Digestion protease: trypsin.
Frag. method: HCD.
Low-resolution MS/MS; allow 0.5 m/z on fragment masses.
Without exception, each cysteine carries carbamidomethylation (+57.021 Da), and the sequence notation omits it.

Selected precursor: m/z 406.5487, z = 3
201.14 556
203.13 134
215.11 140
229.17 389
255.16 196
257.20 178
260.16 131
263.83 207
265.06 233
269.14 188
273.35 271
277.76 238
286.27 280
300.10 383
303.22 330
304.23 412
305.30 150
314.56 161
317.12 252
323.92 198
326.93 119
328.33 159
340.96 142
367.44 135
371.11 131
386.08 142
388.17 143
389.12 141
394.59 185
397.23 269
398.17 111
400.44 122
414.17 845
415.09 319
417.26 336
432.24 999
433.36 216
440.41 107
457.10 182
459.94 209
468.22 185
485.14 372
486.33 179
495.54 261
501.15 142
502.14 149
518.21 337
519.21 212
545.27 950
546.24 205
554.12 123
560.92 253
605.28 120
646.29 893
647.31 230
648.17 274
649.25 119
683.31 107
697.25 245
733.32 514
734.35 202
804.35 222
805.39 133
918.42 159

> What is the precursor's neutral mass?
1216.624 Da, which is the difference m/z − 1.00728 multiplied by 3.

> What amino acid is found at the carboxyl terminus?
Lysine (K).

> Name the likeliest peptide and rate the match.
PMANASTIERK - confident

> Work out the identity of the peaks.
303.22: y2 | 432.24: y3 | 545.27: y4 | 646.29: y5 | 323.92: y5++ | 733.32: y6 | 367.44: y6++ | 804.35: y7 | 918.42: y8 | 459.94: y8++ | 495.54: y9++ | 560.92: y10++ | 229.17: b2 | 300.10: b3 | 414.17: b4 | 485.14: b5 | 277.76: b6-H2O++ | 201.14: a2 | 415.09: b4 13C | 433.36: y3 13C | 546.24: y4 13C | 647.31: y5 13C | 734.35: y6 13C | 805.39: y7 13C

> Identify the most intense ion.
The signal at m/z 432.24 corresponds to y3, namely the last 3 residues (ERK), charge 1+.

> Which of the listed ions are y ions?
y2, y3, y4, y5, y6, y7, y8, y9 and y10.